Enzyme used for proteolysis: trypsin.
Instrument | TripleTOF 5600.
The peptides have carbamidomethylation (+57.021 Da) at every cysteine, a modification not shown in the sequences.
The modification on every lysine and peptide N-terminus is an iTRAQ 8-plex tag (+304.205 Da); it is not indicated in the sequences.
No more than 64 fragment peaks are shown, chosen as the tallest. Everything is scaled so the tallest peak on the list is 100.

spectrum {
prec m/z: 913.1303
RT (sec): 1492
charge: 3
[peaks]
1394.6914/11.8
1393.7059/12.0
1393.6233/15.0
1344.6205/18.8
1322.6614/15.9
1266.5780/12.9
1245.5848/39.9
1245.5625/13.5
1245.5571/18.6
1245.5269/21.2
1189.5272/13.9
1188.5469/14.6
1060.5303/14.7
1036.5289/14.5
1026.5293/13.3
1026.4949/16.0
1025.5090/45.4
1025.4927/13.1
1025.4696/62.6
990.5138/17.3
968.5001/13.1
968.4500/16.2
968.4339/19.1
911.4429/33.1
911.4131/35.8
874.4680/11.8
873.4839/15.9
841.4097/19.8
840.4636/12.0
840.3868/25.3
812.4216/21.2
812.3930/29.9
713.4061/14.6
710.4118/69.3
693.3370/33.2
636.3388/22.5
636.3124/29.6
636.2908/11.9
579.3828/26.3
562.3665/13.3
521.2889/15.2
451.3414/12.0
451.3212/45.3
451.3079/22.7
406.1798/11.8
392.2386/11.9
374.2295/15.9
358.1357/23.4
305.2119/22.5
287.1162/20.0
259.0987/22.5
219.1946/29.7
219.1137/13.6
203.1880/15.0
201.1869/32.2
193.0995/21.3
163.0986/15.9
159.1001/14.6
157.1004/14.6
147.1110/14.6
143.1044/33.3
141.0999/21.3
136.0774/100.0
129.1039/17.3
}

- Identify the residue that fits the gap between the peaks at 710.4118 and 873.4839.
  The observed gap, 163.0721, agrees with the residue mass of tyrosine (Y), 163.0633.

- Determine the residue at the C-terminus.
  That is lysine (K).

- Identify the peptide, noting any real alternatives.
  * SEDGFAGGYGVAGGGDYYMQK (0.99)

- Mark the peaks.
    136.08 Y immonium
  305.21 cleaved tag
  392.24 b(1)
  451.32 y(1)
  521.29 b(2)
  579.38 y(2)
  636.31 b(3)
  693.34 b(4)
  710.41 y(3)
  873.48 y(4)
  911.44 b(6)
  968.45 b(7)
  1025.49 b(8)
  1026.49 b(8) 13C
  1036.53 y(5)
  1188.55 b(9)
  1245.56 b(10)
  1322.66 y(9)
  1344.62 b(11)

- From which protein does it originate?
  PB1 domain-containing protein (Ahy_B03g063320, A0A444ZX26), residues 276 to 296 (other genes whose proteins hold it: 1).

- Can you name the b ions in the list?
  b1, b2, b3, b4, b6, b7, b8, b9, b10 and b11.